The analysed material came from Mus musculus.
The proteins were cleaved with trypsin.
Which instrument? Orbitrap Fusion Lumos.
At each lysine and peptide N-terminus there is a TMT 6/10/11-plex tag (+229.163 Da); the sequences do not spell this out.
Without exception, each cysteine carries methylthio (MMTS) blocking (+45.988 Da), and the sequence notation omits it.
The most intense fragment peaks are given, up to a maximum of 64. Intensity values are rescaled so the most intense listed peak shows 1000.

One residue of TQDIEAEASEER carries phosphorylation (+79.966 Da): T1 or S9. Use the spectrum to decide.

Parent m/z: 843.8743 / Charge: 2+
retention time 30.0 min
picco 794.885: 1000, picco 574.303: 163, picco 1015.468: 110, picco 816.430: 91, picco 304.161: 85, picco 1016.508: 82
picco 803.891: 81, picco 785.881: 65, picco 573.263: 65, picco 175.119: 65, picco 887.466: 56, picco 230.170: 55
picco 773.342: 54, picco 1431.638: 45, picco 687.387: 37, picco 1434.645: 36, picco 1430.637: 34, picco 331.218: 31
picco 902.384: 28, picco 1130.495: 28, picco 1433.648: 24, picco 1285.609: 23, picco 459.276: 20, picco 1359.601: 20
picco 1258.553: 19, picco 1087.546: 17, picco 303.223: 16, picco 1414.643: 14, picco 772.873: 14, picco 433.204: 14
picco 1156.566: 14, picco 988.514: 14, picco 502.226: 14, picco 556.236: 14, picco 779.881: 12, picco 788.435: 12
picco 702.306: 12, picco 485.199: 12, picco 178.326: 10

site: S9 | peptide: TQDIEAEAS(+79.97)EER. S9, not T1, is consistent with b3 at 574.303, b5 at 816.430 and b7 at 1016.508.

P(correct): 99%
Peak annotations: 175.119 -> y1, 230.170 -> intact tag, 303.223 -> a1, 304.161 -> y2, 331.218 -> b1, 433.204 -> y3, 459.276 -> b2, 502.226 -> y4-H3PO4, 573.263 -> y5-H3PO4, 574.303 -> b3, 687.387 -> b4, 702.306 -> y6-H3PO4, 773.342 -> y7-H3PO4, 788.435 -> a5, 794.885 -> p-H3PO4^2+, 816.430 -> b5, 887.466 -> b6, 902.384 -> y8-H3PO4, 988.514 -> a7, 1015.468 -> y9-H3PO4, 1016.508 -> b7, 1087.546 -> b8, 1130.495 -> y10-H3PO4, 1156.566 -> b9-H3PO4, 1258.553 -> y11-H3PO4, 1285.609 -> b10-H3PO4, 1414.643 -> b11-H3PO4